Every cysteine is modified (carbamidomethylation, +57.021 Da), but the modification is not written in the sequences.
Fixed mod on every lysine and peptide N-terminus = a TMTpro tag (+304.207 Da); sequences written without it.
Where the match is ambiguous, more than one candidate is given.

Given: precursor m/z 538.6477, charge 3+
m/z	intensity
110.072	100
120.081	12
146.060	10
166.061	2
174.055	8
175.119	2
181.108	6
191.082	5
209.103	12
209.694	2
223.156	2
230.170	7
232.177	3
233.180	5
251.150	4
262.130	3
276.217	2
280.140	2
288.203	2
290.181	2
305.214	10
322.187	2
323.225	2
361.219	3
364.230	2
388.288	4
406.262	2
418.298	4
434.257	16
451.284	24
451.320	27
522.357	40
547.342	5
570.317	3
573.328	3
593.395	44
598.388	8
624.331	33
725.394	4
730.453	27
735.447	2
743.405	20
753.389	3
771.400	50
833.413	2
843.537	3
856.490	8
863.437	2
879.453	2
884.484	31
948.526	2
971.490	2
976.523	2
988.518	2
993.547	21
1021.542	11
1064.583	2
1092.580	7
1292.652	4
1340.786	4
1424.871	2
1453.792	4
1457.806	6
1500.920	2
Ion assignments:
451.32 y1
522.36 y2
593.40 y3
730.45 y4
843.54 y5
434.26 b1
624.33 b2
771.40 b3
884.48 b4
1021.54 b5
1092.58 b6
753.39 b3-H2O
406.26 a1
743.41 a3
856.49 a4
993.55 a5
1064.58 a6
181.11 internal HA-CO
209.10 internal HA
223.16 internal LH-CO
251.15 internal LH
280.14 internal HAA
322.19 internal LHA
110.07 immonium H
120.08 immonium F
305.21 tag ion
Best hit: EW[+3.9949]FLHAAK (high)
Modifications: oxidation to kynurenine on W2 | Share of listed intensity explained: 76% | Backbone bonds with an ion: 7 of 7 | Measured neutral mass: 1612.921 Da

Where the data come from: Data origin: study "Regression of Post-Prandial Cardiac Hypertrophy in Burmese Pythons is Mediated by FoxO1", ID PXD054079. Source species: Python bivittatus. Conditions of this sample: material: heart ventricle tissue; mixed: pooled feeding timepoints (TMT multiplex). The peptides result from digestion with trypsin. MS used: Q Exactive HF-X. The software merged each recognised isotope cluster into one peak at charge 1.